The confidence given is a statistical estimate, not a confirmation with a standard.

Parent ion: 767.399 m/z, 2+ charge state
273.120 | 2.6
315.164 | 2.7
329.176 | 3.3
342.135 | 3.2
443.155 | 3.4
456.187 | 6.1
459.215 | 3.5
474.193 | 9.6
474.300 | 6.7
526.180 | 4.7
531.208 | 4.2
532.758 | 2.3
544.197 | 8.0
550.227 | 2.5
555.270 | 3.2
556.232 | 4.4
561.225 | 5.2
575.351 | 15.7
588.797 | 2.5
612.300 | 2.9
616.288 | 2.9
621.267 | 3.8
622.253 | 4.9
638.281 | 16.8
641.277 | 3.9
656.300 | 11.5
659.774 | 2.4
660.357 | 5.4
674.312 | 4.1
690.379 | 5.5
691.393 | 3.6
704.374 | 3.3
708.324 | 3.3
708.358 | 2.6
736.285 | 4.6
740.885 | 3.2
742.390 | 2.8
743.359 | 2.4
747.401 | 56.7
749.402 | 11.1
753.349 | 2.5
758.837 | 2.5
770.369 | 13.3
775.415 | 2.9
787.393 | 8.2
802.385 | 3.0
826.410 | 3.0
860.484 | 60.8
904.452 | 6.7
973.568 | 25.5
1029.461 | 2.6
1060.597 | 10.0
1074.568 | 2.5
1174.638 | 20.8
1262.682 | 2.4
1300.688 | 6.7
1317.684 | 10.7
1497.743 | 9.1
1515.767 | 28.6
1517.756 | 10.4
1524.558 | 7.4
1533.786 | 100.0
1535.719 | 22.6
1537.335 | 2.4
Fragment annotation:
  474.300 y4
  575.351 y5
  690.379 y6
  747.401 y7
  860.484 y8
  973.568 y9
  1060.597 y10
  1174.638 y11
  273.120 b3
  474.193 b5
  561.225 b6
  674.312 b7
  787.393 b8
  1300.688 y13-H2O
  708.358 y14-NH3^2+
  456.187 b5-H2O
  544.197 b6-NH3
  656.300 b7-H2O
  770.369 b8-NH3
  826.410 b9-H2O
  1533.786 precursor
  315.164 int NSL
Rank 1: TNGSNSLLGDTSLVR
Certainty: 99%
Calculated monoisotopic mass: 1532.7794 Da | Explained intensity: 63% | Bonds covered: 9 of 14 | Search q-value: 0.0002 | Species: Caulobacter vibrioides | Order not fixed by the main ion series: T1-G3, S12-R15

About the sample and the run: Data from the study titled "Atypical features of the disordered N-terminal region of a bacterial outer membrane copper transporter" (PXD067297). The sample material stems from Caulobacter vibrioides NA1000. Experimental condition: strain: NA1000; medium: PYE. Proteins were subjected to digestion with trypsin. Instrument | timsTOF Pro.